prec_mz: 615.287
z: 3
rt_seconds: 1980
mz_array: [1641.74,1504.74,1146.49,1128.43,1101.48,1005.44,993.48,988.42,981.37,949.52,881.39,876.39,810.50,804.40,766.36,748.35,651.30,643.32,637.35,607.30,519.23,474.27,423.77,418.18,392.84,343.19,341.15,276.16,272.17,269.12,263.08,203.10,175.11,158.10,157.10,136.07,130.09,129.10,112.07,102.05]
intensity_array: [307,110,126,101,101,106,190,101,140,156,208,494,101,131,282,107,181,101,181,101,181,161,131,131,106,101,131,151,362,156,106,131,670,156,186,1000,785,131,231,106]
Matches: {"TTPQDRYTDEYGIER": "very likely, 90%"}
Formula: C78H118N22O30
Calculated monoisotopic mass: 1842.8384 Da
Share of listed intensity explained: 26%
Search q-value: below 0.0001
Protein match: tRNA-processing ribonuclease BN (Cgl0678, Q8NSJ3)
Protein positions: 5-19
Precursor neutral mass: 1842.839 Da
What each peak is:
- 102.05: imm. E
- 175.11: y1
- 203.10: b2
- 474.27: y4
- 651.30: y10^2
- 748.35: y6-H2O
- 766.36: y6
- 881.39: y7
- 1641.74: y13

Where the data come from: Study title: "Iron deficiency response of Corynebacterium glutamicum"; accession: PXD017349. The sample is from Corynebacterium glutamicum ATCC 13032. Conditions of this sample: strain: ATCC 13032; genotype: wild type; material: cells; medium: glucose minimal medium; time: late exponential phase; treatment: regular iron; dose: 36 µM iron. The digesting enzyme was trypsin. The mass spectrometer used for acquisition was TripleTOF 6600.